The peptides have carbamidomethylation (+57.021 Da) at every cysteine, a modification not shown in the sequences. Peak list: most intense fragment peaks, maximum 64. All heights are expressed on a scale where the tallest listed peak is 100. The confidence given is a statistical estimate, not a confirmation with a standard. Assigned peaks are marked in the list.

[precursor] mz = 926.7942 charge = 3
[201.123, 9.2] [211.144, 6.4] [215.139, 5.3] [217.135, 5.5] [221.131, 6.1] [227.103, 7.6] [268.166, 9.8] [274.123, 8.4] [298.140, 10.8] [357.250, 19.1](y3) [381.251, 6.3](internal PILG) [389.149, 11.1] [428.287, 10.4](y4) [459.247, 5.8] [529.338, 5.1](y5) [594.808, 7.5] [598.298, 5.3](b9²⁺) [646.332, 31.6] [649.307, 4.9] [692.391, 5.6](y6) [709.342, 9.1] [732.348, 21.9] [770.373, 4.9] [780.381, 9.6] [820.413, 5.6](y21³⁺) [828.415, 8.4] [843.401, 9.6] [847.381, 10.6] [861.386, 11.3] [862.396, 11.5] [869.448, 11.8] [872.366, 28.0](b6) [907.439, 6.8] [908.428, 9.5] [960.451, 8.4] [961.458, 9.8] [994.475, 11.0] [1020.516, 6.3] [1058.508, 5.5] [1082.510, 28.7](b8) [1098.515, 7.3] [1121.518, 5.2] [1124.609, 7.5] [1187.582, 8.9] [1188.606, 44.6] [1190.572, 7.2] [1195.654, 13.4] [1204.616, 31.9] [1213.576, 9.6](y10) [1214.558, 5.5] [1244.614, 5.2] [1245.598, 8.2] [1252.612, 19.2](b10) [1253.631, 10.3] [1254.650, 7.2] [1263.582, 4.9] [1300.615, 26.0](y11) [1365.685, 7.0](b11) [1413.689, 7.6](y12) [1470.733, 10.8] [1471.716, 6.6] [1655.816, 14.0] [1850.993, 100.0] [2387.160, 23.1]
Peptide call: RYM[Oxidation]NQYPILGLLSDDYQYTAPIK
Conf.: 99%
Formula: C127H192N30O38S; Taxon: Danio rerio; Neutral mass: 2777.361 Da

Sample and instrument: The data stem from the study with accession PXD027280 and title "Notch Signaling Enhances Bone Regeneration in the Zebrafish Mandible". The origin of the sample is Danio rerio. Sample conditions: material: regenerating mandible tissue. Digestion of the proteins employed trypsin. Note that the instrument was Q Exactive HF. Fragment m/z values are singly charged equivalents where a charge could be assigned, and as recorded otherwise.